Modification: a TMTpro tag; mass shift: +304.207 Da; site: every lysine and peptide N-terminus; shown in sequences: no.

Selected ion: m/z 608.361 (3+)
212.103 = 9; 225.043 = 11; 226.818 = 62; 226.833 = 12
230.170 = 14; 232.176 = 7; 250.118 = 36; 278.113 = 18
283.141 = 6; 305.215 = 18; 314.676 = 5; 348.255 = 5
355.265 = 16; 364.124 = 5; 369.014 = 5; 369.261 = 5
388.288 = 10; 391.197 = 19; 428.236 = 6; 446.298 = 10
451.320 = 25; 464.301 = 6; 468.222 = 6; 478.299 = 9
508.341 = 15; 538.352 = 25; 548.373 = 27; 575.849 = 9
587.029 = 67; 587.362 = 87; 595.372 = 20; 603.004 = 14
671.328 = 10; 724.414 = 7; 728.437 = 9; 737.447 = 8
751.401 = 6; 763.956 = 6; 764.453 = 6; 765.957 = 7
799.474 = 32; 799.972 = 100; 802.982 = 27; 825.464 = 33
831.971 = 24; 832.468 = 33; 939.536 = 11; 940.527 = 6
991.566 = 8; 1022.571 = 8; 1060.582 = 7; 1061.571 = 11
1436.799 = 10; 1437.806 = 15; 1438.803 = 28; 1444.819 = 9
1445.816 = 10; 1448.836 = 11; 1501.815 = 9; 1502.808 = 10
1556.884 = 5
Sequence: KM[+15.9949]AMQASK, probability 85%; something else, probability 15%
Modified residues: oxidation on M2
Molecular formula: C60[13C]21H142N14[15N]6O21S2
Explained intensity: 23%
Bond coverage: 5 of 7
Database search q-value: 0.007
From protein: RNA signal recognition particle (ybaA, Q6MH99)
Organism: Bdellovibrio bacteriovorus
Precursor neutral mass: 1822.061 Da
Order not shown by the fragments: M2-A3, Q5-A6
Assigned peaks: 451.320 y_1+ | 538.352 y_2+ | 737.447 y_4+ | 369.261 b_1++ | 478.299 b_3++ | 587.029 precursor-CH4SO+++ | 305.215 cleaved tag | 587.362 precursor-CH4SO+++ M+1

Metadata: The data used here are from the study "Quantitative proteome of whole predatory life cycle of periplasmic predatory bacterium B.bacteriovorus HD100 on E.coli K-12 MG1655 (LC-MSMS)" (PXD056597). Source species: Bdellovibrio bacteriovorus HD100. Sample conditions: strain: HD100 and K-12 MG1655; material: cell pellet; genotype: wild type; medium: Ca/HEPES buffer. Digestion was done with trypsin. The data come from Orbitrap Fusion Lumos.